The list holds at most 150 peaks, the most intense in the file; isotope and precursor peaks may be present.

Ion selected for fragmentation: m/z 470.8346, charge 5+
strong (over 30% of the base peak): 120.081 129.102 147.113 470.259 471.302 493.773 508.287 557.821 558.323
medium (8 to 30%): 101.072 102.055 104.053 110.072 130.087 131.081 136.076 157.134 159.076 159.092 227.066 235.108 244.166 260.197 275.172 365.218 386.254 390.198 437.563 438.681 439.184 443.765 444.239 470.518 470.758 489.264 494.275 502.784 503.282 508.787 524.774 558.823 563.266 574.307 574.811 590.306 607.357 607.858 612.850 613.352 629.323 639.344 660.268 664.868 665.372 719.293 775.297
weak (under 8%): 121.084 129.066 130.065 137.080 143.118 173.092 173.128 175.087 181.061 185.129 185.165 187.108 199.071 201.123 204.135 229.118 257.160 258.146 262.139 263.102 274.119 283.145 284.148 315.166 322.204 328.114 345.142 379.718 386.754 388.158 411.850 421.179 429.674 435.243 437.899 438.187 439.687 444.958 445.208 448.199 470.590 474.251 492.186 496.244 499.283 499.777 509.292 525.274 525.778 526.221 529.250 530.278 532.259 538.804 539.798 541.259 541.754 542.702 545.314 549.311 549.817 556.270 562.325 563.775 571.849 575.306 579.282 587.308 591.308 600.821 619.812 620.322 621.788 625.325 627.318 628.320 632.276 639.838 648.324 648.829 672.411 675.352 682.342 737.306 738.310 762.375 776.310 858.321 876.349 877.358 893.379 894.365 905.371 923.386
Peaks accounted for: [(101.072, "Imm-Q"), (102.055, "a1"), (110.072, "Imm-H"), (129.102, "y1-H2O"), (130.087, "y1-NH3"), (147.113, "y1"), (227.066, "b2-H2O"), (345.142, "DTQ internal"), (386.254, "y6++"), (386.754, "y6++ isotope"), (388.158, "b8-H2O++"), (438.681, "b9-H2O++"), (439.184, "b9-H2O++ isotope"), (439.687, "b9-H2O++ 2nd isotope"), (443.765, "y7++"), (492.186, "b5-H2O"), (499.283, "y8-H2O++"), (499.777, "y8-NH3++"), (508.287, "y8++"), (508.787, "y8++ isotope"), (509.292, "y8++ 2nd isotope"), (549.311, "y9-NH3++"), (549.817, "y9-NH3++ isotope"), (557.821, "y9++"), (558.323, "y9++ isotope"), (558.823, "y9++ 2nd isotope"), (607.357, "y10++"), (607.858, "y10++ isotope"), (660.268, "b7-H2O"), (664.868, "y11++"), (665.372, "y11++ isotope"), (775.297, "b8-H2O"), (876.349, "b9-H2O"), (877.358, "b9-H2O isotope"), (894.365, "b9")]
Peptide: EDGAHPADTQDVVEDALRQRK
Posterior probability: 90%
Precursor error: +2.4 ppm | Intensity explained: 37% | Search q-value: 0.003 | From protein: Thioredoxin-related transmembrane protein 4 (Tmx4, Q8C0L0) | Taxon: Mus musculus | Residues whose order the peaks leave open: E1-T9, A16-R20

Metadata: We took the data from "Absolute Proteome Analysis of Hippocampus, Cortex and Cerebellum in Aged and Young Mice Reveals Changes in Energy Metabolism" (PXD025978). The sample analysed here came from Mus musculus. Protein digestion was performed with trypsin. Acquired on Q Exactive HF with HCD.